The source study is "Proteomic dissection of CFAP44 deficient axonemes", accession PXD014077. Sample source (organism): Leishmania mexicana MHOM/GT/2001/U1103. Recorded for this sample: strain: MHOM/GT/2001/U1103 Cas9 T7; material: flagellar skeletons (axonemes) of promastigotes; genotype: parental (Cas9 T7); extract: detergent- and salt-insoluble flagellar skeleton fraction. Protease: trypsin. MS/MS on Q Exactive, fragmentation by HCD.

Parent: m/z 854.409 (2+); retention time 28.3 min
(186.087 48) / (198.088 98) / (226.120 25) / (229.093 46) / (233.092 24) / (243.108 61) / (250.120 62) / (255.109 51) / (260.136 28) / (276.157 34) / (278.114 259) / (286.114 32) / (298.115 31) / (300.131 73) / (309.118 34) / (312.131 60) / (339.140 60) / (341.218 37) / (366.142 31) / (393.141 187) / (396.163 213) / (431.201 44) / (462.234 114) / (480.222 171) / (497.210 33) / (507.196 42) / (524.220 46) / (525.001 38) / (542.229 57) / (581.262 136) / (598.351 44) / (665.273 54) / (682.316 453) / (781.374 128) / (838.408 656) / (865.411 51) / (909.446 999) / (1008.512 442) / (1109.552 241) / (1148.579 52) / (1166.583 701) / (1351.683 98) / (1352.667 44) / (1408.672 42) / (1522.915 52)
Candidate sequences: {"AGGGGGGQGTVAGVTTSSMR": "confident"}
Modified residues: none
Calculated monoisotopic mass: 1706.8006 Da
Matched intensity: 74%
Bonds covered: 12 of 19
Source protein: Uncharacterized protein (LMXM_14_1220, E9APW9)
Order taken from the database: A1-G3, G6-Q8, S17-R20
Fragment assignments: 909.446 = y9 | 1166.583 = y12 | 838.408 = y8 | 682.316 = y6 | 1008.512 = y10 | 1109.552 = y11 | 396.163 = b7-H2O | 480.222 = y4 | 581.262 = y5 | 781.374 = y7 | 300.131 = b5 | 243.108 = b4 | 339.140 = b6-H2O | 542.229 = b8 | 1148.579 = y12-H2O | 186.087 = b3 | 524.220 = b8-H2O | 229.093 = internal GGGG | 1408.672 = y15